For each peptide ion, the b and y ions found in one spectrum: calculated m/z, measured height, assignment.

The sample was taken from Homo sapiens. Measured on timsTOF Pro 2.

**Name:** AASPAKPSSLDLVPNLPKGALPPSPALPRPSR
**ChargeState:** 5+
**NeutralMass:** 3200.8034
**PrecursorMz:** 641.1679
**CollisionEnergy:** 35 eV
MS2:
    359.204=31 [y3+]
    399.211=65 [b9++]
    447.269=50 [y8++]
    490.785=31 [y9++]
    515.305=100 [y4+]
    526.298=12 [b6+]
    539.312=50 [y10++]
    587.838=57 [y11++]
    612.358=43 [y5+]
    679.899=21 [y13++]
    708.410=93 [y14++]
    710.383=50 [b8+]
    772.457=67 [y15++]
    797.415=19 [b9+]
    820.983=52 [y16++]
    877.525=65 [y17++]
    922.517=11 [b19++]
    980.564=11 [y9+]
    1025.526=10 [b11+]
    1032.607=49 [y20++]
    1138.610=9 [b12+]
    1146.663=33 [y22++]
    1174.669=26 [y11+]
    1640.959=20 [y16+]

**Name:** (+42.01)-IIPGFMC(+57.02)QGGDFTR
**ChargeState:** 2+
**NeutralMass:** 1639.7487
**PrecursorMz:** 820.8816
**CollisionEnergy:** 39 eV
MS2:
    276.167=47 [y2+]
    423.235=28 [y3+]
    538.262=39 [y4+]
    595.283=51 [y5+]
    652.305=41 [y6+]
    780.363=8 [y7+]
    940.394=32 [y8+]
    1071.435=20 [y9+]
    1103.501=18 [b10+]
    1218.503=7 [y10+]
    1218.528=6 [b11+]
    1275.525=16 [y11+]
    1372.577=100 [y12+]

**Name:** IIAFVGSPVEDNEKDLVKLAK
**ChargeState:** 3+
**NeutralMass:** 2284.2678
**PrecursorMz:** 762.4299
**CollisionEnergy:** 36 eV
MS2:
    227.175=31 [b2+]
    298.213=17 [b3+]
    331.234=35 [y3+]
    445.281=52 [b4+]
    671.481=13 [y6+]
    786.508=41 [y7+]
    799.443=48 [y14++]
    842.959=93 [y15++]
    871.470=36 [y16++]
    914.603=32 [y8+]
    921.004=80 [y17++]
    994.539=45 [y18++]
    1030.057=100 [y19++]
    1043.646=83 [y9+]
    1157.689=40 [y10+]

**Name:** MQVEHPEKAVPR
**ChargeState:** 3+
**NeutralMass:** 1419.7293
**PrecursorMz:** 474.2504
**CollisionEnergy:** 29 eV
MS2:
    260.106=42 [b2+]
    272.172=34 [y2+]
    359.175=22 [b3+]
    371.240=22 [y3+]
    398.737=52 [y7++]
    442.277=100 [y4+]
    467.267=39 [y8++]
    531.788=46 [y9++]
    570.372=21 [y5+]
    581.322=20 [y10++]
    645.352=31 [y11++]
    699.415=34 [y6+]
    796.468=80 [y7+]
    933.526=16 [y8+]
    1062.569=19 [y9+]
    1161.637=19 [y10+]

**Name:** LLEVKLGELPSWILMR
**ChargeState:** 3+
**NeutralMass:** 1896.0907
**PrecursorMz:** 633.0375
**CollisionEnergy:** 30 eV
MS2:
    419.243=27 [y3+]
    451.749=100 [y7++]
    718.407=24 [y5+]
    882.529=42 [b8+]
    902.492=11 [y7+]
    1201.640=11 [y10+]

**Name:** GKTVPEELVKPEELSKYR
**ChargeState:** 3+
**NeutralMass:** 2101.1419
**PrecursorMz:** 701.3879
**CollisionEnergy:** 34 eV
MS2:
    186.124=40 [b2+]
    386.240=35 [b4+]
    511.269=50 [y8++]
    541.316=78 [b10++]
    553.309=59 [y4+]
    575.317=61 [y9++]
    654.364=46 [b12++]
    666.393=13 [y5+]
    741.378=83 [b7+]
    745.914=62 [y12++]
    775.427=27 [b14++]
    854.462=60 [b8+]
    858.962=100 [y14++]
    908.496=43 [y15++]
    953.530=26 [b9+]
    959.020=41 [y16++]
    1021.531=50 [y8+]
    1149.626=44 [y9+]
    1248.695=13 [y10+]

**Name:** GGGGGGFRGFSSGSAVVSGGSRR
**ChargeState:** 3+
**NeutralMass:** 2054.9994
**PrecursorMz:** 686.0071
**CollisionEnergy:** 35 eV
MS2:
    310.167=89 [y6++]
    359.701=45 [y7++]
    409.236=61 [y8++]
    418.252=11 [y3+]
    444.754=15 [y9++]
    532.295=11 [y5+]
    541.244=100 [b13++]
    584.760=62 [b14++]
    603.813=25 [y13++]
    619.327=31 [y6+]
    620.279=66 [b15++]
    669.813=67 [b16++]
    703.327=28 [b9+]
    705.858=58 [y15++]
    718.395=55 [y7+]
    819.885=11 [b20++]
    937.427=23 [b11+]
    941.451=12 [b22++]
    1024.459=30 [b12+]
    1239.550=11 [b15+]
    1338.619=35 [b16+]
    1410.708=27 [y15+]

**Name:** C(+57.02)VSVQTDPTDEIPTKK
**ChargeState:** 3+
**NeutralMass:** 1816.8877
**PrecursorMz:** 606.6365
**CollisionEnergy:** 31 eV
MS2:
    275.208=43 [y2+]
    347.138=38 [b3+]
    446.207=55 [b4+]
    473.308=74 [y4+]
    514.785=100 [y9++]
    715.435=10 [y6+]
    790.340=19 [b7+]
    830.462=46 [y7+]
    931.509=41 [y8+]
    1028.562=22 [y9+]
    1143.589=9 [y10+]
    1244.637=10 [y11+]
    1345.594=45 [b12+]

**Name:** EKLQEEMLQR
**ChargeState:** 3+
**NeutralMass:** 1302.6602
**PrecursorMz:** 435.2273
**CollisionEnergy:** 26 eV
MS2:
    303.178=82 [y2+]
    371.229=35 [b3+]
    416.262=96 [y3+]
    499.287=49 [b4+]
    547.302=100 [y4+]
    676.345=31 [y5+]
    757.373=26 [b6+]
    805.387=26 [y6+]
    888.413=38 [b7+]
    933.446=47 [y7+]

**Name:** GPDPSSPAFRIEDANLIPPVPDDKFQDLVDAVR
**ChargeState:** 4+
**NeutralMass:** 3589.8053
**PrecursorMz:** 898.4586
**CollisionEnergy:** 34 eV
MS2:
    270.108=57 [b3+]
    367.161=21 [b4+]
    454.193=23 [b5+]
    460.251=43 [y4+]
    531.783=66 [y9++]
    541.225=20 [b6+]
    563.288=9 [b11++]
    595.830=32 [y10++]
    638.278=34 [b7+]
    653.344=10 [y11++]
    720.841=67 [b14++]
    759.383=56 [y13++]
    787.431=10 [y7+]
    834.405=91 [b16++]
    856.384=56 [b9+]
    857.444=25 [y15++]
    890.947=100 [b17++]
    905.970=85 [y16++]
    915.489=54 [y8+]
    939.473=19 [b18++]
    962.512=23 [y17++]
    1019.054=21 [y18++]
    1062.558=27 [y9+]
    1076.076=42 [y19++]
    1111.594=11 [y20++]
    1125.569=20 [b11+]
    1190.653=22 [y10+]

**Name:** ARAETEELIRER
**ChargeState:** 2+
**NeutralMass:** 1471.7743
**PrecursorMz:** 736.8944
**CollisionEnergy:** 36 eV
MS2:
    428.225=58 [b4+]
    686.431=83 [y5+]
    815.473=100 [y6+]
    1169.627=58 [b10+]
    1245.643=21 [y10+]
    1298.670=38 [b11+]

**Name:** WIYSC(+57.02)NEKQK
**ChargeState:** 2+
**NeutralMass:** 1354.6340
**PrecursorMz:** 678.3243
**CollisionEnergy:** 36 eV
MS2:
    300.171=35 [b2+]
    532.309=17 [y4+]
    646.352=40 [y5+]
    806.383=17 [y6+]
    893.415=63 [y7+]
    1056.478=100 [y8+]
    1169.562=16 [y9+]
    1209.536=16 [b9+]